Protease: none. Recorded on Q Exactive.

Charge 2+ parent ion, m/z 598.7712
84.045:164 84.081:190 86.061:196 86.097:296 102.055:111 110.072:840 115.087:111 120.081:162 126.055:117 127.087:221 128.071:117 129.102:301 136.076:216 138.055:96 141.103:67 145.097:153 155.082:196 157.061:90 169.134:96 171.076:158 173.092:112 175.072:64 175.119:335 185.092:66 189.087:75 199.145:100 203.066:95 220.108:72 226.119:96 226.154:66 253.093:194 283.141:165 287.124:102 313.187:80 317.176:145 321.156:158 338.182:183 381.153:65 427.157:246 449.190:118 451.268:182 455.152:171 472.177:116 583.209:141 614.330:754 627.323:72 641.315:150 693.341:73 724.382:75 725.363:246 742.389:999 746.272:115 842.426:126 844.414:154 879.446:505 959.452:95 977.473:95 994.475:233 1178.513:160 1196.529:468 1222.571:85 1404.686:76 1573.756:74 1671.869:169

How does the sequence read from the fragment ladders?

The precursor at m/z 598.7712, charge 2+, has a neutral mass of 1195.528 Da.

y ladder as read from the C-terminus, with water plus a proton (19.018) as the base:
y1 175.119: +156.101 = R
y2 338.182: +163.063 = Y
y3 451.268: +113.086 = L/I
y4 614.330: +163.062 = Y
y5 742.389: +128.059 = Q
y6 879.446: +137.057 = H
y7 994.475: +115.029 = D
Between the last y ion and the whole peptide (MH+): 202.06 = a gap (could be A + M, or C + V, or D + S, in either order)

Reading from the N-terminal end, the b series starts at a proton (1.007):
b2 203.066: +202.059 = a gap (could be A + M, or C + V, or D + S, in either order)
b4 455.152: +252.086 = a gap (could be D + H, in either order)
b5 583.209: +128.057 = Q
b6 746.272: +163.063 = Y
Beyond the last b ion, up to the whole peptide (MH+, less water): 432.25 = a stretch that the mass alone does not identify

These steps get as far as [202.059]DHQYLYR, leaving the gaps open. Mass does not tell L from I, so L stands for either.

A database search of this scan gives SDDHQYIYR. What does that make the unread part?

SD accounts for the 202.059 gap (calc. 202.059).
Peptide mass: 1195.526 Da (calculated).

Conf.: confident, 99%
Assignments: y1 (175.119) | y2 (338.182) | y3 (451.268) | y4 (614.330) | y5 (742.389) | y6 (879.446) | y7 (994.475) | b2 (203.066) | b4 (455.152) | b5 (583.209) | b6 (746.272) | y2-NH3 (321.156) | y5-NH3 (725.363) | a2 (175.072) | a4 (427.157) | parent (1196.529) | internal-DH (253.093) | internal-DHQ (381.153) | immonium Q-NH3 (84.045) | immonium L/I (86.097) | immonium H (110.072) | immonium Y (136.076)